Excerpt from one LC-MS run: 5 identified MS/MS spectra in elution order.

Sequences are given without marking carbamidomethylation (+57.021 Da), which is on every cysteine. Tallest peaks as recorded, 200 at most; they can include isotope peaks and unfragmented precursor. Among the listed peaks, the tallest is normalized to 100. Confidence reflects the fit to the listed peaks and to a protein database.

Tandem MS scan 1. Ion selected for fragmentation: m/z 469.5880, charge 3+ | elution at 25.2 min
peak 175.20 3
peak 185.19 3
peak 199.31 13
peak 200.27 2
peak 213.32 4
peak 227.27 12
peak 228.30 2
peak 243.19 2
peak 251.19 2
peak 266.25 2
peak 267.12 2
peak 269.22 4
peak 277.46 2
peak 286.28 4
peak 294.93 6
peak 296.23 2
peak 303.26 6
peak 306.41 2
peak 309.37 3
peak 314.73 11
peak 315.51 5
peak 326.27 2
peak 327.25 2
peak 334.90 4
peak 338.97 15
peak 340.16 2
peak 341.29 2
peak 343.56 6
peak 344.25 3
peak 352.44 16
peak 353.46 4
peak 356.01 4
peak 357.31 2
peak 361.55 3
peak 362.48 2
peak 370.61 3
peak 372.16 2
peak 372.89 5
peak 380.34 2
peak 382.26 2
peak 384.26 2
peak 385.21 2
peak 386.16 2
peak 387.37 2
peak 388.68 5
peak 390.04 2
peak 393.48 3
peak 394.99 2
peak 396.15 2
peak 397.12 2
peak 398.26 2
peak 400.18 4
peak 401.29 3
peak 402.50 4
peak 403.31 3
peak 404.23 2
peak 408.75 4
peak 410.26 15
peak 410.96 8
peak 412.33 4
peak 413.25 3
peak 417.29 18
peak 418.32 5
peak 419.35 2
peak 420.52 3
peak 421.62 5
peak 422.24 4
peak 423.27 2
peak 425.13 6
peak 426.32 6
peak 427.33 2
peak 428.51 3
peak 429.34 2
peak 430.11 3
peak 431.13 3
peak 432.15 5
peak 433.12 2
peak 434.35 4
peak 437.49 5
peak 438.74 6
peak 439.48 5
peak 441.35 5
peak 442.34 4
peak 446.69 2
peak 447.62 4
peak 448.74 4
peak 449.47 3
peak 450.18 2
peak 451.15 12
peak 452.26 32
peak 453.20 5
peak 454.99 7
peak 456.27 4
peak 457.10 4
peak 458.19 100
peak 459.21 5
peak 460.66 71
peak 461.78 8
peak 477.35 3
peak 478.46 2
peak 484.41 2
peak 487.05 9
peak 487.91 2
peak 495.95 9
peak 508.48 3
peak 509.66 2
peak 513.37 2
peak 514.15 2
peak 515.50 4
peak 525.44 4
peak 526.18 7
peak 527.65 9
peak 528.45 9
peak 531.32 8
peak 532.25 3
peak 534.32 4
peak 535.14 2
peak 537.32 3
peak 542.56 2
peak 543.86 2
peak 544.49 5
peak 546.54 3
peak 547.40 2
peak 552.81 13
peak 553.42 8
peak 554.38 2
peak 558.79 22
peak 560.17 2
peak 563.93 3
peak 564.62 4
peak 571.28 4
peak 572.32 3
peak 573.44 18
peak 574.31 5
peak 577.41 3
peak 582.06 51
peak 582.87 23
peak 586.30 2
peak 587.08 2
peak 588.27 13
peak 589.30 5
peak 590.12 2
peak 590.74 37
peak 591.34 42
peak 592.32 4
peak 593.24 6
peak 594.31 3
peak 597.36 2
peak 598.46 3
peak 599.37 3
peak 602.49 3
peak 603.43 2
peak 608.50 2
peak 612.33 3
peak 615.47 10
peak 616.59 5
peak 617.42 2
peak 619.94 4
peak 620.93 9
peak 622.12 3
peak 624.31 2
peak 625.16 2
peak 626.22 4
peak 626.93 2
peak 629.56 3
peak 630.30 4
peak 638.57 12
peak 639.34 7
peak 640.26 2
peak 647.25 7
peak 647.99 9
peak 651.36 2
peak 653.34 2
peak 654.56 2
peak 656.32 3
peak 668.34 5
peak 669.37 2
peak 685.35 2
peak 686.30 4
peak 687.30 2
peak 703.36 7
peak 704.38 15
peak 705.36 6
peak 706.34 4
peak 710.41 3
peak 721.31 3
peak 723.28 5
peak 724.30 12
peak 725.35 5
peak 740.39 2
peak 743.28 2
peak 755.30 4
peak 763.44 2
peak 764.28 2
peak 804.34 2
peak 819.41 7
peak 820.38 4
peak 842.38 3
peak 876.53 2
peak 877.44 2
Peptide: LLLHGGLDGNNQR [secure]
Assigned peaks: 227.27: b2, 352.44: y6++, 410.26: b8++, 417.29: y3, 418.32: y3 isotope, 477.35: b4, 495.95: b10++, 552.81: b11++, 588.27: y5, 589.30: y5 isotope, 590.74: y11++, 591.34: b6, 592.32: b6 isotope, 704.38: b7, 705.36: b7 isotope, 819.41: b8, 820.38: b8 isotope, 876.53: b9

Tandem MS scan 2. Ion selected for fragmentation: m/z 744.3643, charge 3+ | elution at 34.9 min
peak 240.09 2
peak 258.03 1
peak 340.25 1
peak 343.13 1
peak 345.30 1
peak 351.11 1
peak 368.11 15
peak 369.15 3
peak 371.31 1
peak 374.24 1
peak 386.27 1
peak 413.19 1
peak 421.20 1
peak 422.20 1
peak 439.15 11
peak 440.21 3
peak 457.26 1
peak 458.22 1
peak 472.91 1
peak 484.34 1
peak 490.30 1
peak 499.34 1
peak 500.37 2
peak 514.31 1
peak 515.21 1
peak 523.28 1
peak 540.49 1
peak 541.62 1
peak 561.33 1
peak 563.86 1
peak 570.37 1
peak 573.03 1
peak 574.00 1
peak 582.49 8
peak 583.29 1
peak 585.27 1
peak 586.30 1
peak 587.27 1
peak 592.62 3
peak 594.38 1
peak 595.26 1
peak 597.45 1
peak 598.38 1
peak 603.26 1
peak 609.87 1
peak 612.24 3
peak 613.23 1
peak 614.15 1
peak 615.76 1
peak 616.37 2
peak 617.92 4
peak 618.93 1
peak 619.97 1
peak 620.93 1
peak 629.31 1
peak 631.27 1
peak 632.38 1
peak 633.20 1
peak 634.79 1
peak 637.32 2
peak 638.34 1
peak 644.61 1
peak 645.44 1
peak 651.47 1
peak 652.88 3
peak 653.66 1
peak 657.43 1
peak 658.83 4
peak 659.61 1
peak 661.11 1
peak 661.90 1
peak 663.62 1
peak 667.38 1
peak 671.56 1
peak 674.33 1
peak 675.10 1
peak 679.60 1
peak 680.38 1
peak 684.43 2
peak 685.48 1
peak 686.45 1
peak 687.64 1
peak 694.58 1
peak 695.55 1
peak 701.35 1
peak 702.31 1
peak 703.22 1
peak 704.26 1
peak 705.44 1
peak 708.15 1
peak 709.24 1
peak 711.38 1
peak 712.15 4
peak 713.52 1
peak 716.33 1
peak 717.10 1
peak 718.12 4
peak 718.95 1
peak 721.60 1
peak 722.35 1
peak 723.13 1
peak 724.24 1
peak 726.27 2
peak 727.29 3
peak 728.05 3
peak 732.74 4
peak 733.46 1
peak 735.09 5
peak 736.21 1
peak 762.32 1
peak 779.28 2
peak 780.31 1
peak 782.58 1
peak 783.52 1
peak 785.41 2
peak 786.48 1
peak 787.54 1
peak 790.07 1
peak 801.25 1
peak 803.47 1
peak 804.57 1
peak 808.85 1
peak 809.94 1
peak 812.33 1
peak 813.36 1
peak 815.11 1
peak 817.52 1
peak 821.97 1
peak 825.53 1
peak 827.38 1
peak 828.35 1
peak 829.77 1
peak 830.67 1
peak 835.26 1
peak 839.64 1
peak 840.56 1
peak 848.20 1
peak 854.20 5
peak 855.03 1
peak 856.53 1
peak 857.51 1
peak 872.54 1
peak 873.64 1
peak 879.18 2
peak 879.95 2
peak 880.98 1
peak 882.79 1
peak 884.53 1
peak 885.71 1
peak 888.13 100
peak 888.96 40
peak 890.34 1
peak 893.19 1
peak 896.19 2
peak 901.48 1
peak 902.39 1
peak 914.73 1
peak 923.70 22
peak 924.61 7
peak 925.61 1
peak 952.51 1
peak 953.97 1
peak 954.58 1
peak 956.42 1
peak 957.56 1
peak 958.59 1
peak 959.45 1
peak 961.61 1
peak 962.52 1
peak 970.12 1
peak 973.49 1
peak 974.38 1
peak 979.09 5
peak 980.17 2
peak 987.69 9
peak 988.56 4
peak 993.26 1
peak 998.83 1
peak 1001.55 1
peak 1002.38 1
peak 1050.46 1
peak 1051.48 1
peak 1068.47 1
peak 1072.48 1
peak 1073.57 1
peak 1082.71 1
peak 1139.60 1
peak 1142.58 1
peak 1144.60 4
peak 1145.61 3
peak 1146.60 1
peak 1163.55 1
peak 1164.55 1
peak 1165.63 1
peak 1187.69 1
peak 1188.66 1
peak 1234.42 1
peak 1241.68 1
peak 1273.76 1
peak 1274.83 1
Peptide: EQQAPNESLAPMSVHPPSPSK [probable]
Assigned peaks: 368.11: b3-H2O, 439.15: b4-H2O, 582.49: y11++, 592.62: y17+++, 612.24: y6, 613.23: y6 isotope, 617.92: y12++, 658.83: y19+++, 718.12: y14++, 888.13: y17++, 923.70: y18++, 987.69: y19++

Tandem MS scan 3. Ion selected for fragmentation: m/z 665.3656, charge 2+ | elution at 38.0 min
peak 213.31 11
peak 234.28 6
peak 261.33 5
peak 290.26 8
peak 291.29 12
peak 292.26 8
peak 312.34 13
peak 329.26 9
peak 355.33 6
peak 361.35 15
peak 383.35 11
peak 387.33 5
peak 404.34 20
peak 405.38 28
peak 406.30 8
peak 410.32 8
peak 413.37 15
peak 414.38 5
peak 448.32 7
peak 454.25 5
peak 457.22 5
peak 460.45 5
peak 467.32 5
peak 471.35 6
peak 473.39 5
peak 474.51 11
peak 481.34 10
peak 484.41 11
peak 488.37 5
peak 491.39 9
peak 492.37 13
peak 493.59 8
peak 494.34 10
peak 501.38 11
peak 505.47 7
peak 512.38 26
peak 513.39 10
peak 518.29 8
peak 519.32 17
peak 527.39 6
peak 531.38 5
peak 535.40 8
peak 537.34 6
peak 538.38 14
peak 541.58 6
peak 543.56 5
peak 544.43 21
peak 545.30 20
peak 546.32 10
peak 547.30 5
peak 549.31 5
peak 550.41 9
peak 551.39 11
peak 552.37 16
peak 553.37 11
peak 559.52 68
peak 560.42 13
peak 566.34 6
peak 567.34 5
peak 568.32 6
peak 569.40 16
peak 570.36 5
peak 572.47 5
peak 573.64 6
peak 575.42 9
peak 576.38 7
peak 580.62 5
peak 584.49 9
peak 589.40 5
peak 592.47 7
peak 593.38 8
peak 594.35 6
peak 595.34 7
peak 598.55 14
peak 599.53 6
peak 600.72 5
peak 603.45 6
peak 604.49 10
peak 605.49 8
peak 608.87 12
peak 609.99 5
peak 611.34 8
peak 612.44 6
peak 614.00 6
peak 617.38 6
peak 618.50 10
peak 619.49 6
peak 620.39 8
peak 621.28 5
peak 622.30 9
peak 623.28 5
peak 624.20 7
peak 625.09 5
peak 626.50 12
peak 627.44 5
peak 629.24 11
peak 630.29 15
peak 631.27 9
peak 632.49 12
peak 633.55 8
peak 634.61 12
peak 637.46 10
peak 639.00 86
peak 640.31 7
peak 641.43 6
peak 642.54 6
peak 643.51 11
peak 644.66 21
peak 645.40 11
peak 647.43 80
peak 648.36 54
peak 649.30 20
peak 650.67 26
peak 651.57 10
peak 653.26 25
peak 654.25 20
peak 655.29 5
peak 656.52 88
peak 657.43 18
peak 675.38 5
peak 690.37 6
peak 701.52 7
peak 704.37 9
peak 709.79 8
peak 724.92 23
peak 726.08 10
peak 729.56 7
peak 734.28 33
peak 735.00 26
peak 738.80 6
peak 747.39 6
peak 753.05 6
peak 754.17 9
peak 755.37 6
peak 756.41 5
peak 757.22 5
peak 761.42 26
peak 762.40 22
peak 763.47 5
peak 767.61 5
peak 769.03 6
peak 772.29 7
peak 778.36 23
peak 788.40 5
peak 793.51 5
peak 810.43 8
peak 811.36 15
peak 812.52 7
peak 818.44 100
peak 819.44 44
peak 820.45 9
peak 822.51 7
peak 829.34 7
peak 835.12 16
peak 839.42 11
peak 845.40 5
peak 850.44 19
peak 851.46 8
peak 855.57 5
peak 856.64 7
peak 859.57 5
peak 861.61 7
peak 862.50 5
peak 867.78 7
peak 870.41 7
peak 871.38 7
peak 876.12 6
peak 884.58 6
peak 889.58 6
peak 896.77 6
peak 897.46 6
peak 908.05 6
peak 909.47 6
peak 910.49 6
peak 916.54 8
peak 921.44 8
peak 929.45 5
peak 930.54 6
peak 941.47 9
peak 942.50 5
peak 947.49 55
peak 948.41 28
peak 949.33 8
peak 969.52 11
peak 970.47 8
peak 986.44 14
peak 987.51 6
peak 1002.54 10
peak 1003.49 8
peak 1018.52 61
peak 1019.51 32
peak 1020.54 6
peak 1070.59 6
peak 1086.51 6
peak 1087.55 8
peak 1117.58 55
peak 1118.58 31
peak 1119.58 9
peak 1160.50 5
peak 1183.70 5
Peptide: LVVAEGGEDVTLK [secure]
Assigned peaks: 213.31: b2, 312.34: b3, 355.33: a4, 361.35: y3, 383.35: b4, 494.34: b5-H2O, 512.38: b5, 513.39: b5 isotope, 559.52: y11++, 569.40: b6, 570.36: b6 isotope, 575.42: y5, 608.87: y12++, 656.52: precursor-H2O++, 704.37: y6, 761.42: y7, 818.44: y8, 819.44: y8 isotope, 870.41: b9, 929.45: y9-H2O, 947.49: y9, 948.41: y9 isotope, 969.52: b10, 970.47: b10 isotope, 1018.52: y10, 1019.51: y10 isotope, 1070.59: b11, 1117.58: y11, 1118.58: y11 isotope, 1183.70: b12

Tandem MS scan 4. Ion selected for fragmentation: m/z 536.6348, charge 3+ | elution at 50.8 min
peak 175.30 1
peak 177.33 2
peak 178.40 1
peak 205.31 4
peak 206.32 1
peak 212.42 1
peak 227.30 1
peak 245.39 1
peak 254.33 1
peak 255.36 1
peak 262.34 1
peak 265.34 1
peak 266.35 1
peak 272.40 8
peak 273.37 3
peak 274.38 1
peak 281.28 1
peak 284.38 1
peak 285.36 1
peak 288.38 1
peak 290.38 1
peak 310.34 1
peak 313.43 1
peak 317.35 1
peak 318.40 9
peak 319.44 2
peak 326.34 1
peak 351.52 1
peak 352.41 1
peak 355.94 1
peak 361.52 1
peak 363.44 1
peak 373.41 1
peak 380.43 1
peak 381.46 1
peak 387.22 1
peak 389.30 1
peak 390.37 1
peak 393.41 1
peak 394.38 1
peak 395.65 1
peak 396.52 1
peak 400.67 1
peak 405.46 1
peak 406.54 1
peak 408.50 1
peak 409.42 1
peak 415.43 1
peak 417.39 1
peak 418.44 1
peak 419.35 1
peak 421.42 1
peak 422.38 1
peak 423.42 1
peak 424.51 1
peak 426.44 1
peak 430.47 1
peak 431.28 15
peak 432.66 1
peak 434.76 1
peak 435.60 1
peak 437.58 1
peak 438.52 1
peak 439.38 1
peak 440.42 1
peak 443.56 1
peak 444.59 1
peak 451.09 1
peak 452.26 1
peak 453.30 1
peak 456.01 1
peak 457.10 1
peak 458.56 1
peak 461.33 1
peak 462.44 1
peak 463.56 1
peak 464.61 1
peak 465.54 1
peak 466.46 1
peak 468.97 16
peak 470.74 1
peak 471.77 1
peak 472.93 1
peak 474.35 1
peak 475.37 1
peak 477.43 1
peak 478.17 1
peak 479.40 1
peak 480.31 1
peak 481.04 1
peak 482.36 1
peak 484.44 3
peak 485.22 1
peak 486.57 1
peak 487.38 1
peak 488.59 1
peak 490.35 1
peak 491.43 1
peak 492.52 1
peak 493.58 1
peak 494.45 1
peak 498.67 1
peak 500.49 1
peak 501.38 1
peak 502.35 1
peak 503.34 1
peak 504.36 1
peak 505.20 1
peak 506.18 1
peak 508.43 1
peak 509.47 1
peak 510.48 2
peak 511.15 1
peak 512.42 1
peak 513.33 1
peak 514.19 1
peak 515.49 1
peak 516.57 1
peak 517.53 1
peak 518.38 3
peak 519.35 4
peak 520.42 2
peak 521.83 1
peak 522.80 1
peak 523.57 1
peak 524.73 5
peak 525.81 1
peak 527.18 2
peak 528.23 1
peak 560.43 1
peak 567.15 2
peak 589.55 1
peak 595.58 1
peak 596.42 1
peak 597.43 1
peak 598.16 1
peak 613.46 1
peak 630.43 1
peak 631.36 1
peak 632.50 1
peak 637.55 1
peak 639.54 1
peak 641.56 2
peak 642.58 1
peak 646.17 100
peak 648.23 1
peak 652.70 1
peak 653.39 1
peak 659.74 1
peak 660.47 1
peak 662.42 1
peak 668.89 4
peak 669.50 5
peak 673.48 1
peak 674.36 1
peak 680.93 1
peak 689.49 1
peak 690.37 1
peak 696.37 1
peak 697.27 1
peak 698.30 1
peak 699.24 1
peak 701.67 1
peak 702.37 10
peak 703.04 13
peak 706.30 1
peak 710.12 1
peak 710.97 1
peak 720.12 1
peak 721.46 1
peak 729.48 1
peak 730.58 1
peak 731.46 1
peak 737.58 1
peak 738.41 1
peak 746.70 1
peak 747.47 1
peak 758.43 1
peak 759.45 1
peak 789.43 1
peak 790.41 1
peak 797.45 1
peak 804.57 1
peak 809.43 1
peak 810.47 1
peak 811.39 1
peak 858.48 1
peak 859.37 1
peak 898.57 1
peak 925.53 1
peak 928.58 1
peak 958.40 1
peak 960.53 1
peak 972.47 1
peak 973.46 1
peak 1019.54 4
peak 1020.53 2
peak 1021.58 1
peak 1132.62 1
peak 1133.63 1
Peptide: GFLPLLGVTSVHDPR [secure]
Assigned peaks: 177.33: a2, 205.31: b2, 272.40: y2, 318.40: b3, 431.28: y12+++, 468.97: y13+++, 510.48: b5-H2O, 646.17: y12++, 702.37: y13++

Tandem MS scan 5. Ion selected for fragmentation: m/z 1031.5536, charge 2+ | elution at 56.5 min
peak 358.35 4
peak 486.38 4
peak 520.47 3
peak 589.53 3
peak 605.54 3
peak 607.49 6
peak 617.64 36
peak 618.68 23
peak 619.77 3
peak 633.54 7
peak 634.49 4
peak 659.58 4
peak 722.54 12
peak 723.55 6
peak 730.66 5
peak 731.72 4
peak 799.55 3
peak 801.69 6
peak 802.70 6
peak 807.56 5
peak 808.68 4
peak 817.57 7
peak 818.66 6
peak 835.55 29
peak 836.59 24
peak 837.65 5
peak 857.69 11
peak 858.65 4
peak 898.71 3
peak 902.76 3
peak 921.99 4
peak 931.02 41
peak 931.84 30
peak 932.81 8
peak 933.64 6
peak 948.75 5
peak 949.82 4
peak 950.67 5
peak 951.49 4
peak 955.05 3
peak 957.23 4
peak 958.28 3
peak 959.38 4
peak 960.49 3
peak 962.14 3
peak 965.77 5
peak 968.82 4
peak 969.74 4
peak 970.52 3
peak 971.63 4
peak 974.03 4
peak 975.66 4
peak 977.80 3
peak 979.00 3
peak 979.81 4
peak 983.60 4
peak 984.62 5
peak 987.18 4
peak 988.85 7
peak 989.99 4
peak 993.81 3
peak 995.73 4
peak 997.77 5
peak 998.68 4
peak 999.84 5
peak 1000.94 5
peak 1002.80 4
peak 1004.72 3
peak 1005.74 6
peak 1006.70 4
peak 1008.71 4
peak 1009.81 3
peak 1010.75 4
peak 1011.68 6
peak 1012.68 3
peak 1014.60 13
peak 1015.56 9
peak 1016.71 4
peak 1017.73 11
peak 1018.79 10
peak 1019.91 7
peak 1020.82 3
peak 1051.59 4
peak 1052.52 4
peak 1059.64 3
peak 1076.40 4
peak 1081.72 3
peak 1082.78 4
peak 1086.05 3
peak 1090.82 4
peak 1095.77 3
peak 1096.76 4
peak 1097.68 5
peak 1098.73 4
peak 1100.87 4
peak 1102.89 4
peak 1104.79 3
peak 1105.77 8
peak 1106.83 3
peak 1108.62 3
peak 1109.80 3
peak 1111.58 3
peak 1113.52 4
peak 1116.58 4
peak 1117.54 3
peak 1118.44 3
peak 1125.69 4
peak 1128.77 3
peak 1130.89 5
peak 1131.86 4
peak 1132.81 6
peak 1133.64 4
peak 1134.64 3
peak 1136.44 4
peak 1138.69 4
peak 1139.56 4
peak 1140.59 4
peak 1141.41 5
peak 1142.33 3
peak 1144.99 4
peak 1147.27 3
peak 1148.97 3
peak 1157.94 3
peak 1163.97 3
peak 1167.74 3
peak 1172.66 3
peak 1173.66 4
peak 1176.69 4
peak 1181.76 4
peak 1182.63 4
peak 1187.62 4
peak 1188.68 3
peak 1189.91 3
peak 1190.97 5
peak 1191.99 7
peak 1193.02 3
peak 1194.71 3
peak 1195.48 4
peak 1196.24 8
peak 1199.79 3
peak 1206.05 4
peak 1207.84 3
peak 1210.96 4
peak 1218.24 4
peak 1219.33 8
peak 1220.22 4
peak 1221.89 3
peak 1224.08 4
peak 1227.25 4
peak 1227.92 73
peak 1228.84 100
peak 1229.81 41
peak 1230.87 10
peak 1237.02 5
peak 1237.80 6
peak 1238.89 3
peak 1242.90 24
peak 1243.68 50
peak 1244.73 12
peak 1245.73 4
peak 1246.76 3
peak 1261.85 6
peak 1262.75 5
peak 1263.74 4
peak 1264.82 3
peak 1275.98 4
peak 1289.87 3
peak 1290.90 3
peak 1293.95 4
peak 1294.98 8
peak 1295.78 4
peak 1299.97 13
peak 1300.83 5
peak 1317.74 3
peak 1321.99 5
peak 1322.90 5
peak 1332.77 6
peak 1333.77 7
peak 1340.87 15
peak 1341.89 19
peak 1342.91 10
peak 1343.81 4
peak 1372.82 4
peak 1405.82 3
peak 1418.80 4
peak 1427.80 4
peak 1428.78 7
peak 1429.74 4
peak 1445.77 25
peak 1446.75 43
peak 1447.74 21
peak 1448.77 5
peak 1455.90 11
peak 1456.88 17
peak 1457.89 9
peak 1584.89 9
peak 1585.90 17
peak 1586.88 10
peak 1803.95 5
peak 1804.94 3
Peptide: SDFKEDLPLSEAIPFIIK [probable]
Assigned peaks: 520.47: y4, 607.49: b5, 617.64: y5, 722.54: b6, 723.55: b6 isotope, 730.66: y6, 801.69: y7, 807.56: a7, 817.57: b7-H2O, 835.55: b7, 931.02: y16++ or y8, 1017.73: y9, 1130.89: y10, 1131.86: y10 isotope, 1132.81: b10, 1133.64: b10 isotope, 1227.92: y11, 1243.68: b11-H2O, 1261.85: b11, 1262.75: b11 isotope, 1332.77: b12, 1340.87: y12, 1445.77: b13, 1455.90: y13, 1584.89: y14

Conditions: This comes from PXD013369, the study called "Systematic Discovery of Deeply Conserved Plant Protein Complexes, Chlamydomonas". Biological source: Chlamydomonas reinhardtii. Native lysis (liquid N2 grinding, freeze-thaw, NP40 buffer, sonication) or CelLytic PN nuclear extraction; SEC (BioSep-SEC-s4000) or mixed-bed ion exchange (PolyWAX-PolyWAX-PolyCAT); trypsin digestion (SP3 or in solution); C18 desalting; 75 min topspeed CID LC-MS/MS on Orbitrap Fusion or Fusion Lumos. The digestion used trypsin. The data were collected using CID fragmentation. Low-resolution MS/MS; allow 0.5 m/z on fragment masses.